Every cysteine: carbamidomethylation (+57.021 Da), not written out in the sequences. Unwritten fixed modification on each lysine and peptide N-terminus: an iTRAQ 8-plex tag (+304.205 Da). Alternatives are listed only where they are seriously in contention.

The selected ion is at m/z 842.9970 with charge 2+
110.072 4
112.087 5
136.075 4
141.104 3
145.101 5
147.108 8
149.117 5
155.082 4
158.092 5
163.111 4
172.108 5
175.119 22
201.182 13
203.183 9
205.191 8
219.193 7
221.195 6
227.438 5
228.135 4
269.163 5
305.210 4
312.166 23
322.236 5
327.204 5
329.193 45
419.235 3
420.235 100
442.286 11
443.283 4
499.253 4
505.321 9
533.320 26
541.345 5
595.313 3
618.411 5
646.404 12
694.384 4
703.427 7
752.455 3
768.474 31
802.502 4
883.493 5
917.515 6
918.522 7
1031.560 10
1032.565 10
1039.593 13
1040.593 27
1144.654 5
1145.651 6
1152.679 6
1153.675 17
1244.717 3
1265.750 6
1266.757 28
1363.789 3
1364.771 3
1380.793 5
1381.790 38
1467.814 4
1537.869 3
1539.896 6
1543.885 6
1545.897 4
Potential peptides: {"DLIGVDNLVIPGR": "99%"}
Mods: only the fixed ones | Explained intensity: 60%
Marked peaks:
y1 175.119
y3 329.193
y4 442.286
y5 541.345
y7 768.474
y8 883.493
y10 1039.593
y11 1152.679
y12 1265.750
b1 420.235
b2 533.320
b3 646.404
b4 703.427
b5 802.502
b6 917.515
b7 1031.560
b8 1144.654
y1-NH3 158.092
y3-NH3 312.166
a2 505.321
a3 618.411
internal PG 155.082
internal NL 228.135
internal NLV 327.204
immonium R-NH3 112.087
tag ion 305.210
b6 13C 918.522
b7 13C 1032.565
b8 13C 1145.651

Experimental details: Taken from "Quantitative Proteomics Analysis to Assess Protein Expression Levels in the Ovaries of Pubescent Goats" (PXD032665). Material from Capra hircus was analysed. The protease here was trypsin. Recorded on Q Exactive HF.